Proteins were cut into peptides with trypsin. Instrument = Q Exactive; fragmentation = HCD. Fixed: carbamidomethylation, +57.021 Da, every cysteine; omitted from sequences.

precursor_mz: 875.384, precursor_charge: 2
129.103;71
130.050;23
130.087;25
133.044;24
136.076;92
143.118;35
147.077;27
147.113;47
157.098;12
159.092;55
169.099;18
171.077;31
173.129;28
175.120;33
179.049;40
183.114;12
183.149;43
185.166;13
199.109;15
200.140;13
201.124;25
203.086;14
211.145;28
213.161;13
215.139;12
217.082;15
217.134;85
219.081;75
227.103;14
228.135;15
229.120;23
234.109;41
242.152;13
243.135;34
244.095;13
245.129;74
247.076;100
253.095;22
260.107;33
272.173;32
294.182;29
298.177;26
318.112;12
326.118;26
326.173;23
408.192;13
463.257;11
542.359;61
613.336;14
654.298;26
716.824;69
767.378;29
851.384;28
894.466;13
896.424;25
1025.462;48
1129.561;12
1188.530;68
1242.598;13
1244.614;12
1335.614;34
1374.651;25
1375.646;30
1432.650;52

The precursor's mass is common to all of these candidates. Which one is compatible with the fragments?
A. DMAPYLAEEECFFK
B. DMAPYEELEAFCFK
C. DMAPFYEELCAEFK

Choice C, DMAPFYEELCAEFK. Matches (b and y ions) = 7 for A, 7 for B and 11 for C.

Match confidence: 99%
Annotated peaks: 247.08 = b2 | 136.08 = immonium Y | 219.08 = a2 | 129.10 = y1-H2O | 716.82 = y11 2+ | 1188.53 = y9 | 1432.65 = y11 | 1025.46 = y8 | 147.11 = y1 | 294.18 = y2 | 767.38 = y6 | 654.30 = y5 | 130.09 = y1-NH3 | 896.42 = y7 | 133.04 = immonium C(cam) | 408.19 = int. PFY | 318.11 = b3